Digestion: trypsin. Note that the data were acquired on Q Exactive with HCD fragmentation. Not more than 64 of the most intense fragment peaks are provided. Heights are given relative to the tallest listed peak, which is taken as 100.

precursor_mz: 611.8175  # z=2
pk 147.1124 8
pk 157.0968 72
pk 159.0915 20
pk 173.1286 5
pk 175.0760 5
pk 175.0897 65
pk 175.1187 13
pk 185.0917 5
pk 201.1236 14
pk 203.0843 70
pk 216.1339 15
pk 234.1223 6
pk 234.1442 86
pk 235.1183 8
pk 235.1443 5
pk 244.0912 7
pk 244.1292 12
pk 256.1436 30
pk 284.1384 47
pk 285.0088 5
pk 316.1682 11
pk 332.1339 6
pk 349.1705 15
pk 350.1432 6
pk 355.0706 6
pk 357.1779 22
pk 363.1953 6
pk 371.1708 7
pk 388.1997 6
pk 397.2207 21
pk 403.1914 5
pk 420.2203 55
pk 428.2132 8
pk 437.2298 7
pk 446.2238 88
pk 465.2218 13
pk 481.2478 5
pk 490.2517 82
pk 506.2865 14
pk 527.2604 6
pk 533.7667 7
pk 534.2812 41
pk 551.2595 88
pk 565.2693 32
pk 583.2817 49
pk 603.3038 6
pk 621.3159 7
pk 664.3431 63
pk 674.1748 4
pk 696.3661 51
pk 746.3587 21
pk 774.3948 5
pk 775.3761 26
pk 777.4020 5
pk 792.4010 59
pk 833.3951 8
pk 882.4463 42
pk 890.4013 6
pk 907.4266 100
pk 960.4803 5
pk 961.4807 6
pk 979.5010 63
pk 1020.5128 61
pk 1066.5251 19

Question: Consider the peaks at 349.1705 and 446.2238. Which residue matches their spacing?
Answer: Delta = 97.0533; match: proline (P) (residue mass 97.0528).

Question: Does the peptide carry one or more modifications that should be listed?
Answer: Yes. What should be reported: carbamylation on the N-terminus.

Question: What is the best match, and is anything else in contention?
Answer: [+43.0058]-LSPWIHPDSK - strong

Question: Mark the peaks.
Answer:
147.11	y1
234.14	y2
349.17	y3
446.22	y4
583.28	y5
696.37	y6
882.45	y7
979.50	y8
490.25	y8(2+)
1066.53	y9
533.77	y9(2+)
157.10	b1
244.13	b2
527.26	b4
777.40	b6
428.21	y4-H2O
565.27	y5-H2O
961.48	y8-H2O
481.25	y8-H2O(2+)
216.13	a2
603.30	prec-NH3(2+)
185.09	internal SP
235.12	internal HP
256.14	internal PW-CO
284.14	internal PW
350.14	internal HPD
371.17	internal SPW
397.22	internal PWI
437.23	internal WIH
534.28	internal PWIH
746.36	internal PWIHPD
159.09	Imm-W

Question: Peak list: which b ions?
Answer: b1, b2, b4 and b6.

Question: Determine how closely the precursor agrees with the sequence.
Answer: The theoretical value, m/z 611.8144, yields a relative error of +5.1 ppm.

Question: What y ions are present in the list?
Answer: y1, y2, y3, y4, y5, y6, y7, y8 and y9.